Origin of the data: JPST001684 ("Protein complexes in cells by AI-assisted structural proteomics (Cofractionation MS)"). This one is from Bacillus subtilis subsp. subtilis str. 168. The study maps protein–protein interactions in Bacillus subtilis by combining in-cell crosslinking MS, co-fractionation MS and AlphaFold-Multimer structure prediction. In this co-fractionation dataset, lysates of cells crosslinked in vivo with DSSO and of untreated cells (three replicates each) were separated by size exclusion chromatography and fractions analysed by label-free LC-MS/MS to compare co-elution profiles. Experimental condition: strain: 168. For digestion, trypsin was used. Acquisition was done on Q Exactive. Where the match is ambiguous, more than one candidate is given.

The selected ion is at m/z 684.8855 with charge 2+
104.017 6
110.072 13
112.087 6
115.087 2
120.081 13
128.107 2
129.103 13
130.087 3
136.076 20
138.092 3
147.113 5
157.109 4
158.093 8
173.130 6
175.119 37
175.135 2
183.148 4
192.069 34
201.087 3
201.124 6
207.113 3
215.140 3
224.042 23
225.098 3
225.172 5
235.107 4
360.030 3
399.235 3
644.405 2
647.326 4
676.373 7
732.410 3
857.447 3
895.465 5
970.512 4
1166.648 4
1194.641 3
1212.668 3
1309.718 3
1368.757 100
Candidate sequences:
1. RLELGYYVSLR - 0.99
Calculated mass: 1367.7561 Da
Precursor error: +0.2 ppm
Bond coverage: 6 of 10
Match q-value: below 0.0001
Protein match: Putative adenine deaminase YerA (yerA, O34909)
Position in protein: 242-252
Observed mass: 1367.756 Da
Labelled peaks: imm(R-NH3) at 112.087; imm(Y) at 136.076; y1-H2O at 157.109; y1-NH3 at 158.093; y1 at 175.119; b3 at 399.235; p-NH3 2+ at 676.373; b6 at 732.410; y7 at 857.447; b7 at 895.465; a10 at 1166.648; b10 at 1194.641; y10 at 1212.668; p at 1368.757